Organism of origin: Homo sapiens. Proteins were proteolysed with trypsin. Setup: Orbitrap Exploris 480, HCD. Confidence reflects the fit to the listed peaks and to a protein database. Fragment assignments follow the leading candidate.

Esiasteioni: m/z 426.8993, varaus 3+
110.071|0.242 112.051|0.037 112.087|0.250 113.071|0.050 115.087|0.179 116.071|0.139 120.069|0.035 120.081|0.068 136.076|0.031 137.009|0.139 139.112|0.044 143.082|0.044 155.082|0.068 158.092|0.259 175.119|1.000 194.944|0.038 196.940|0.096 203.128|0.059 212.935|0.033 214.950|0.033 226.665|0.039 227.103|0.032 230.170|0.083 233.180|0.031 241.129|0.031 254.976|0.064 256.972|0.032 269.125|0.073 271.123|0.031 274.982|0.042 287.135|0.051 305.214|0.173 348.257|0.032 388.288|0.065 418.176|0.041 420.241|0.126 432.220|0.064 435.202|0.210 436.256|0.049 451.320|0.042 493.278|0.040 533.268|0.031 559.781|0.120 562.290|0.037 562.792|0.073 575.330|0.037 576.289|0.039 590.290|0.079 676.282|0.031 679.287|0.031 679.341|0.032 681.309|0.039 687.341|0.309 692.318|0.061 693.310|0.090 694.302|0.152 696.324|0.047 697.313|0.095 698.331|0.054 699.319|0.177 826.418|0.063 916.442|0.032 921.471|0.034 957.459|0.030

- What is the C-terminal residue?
  R, that is, arginine.

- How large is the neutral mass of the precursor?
  1277.676 Da, obtained as 3 × (m/z − 1.00728).

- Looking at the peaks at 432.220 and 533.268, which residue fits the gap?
  That is a gap of 101.048, so it matches threonine (T) (residue mass 101.048).

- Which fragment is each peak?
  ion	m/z
y1	175.12
y4	432.22
y5	533.27
y6	590.29
y7	687.34
b1	436.26
y1-NH3	158.09
y2-NH3	287.14
y8-NH3	826.42
b2-NH3	575.33
imm(R-NH3)	112.09
whole tag	305.21

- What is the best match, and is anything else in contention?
  (tmtpro)-MRPGTGAER 99%

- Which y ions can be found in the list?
  y1, y4, y5, y6 and y7.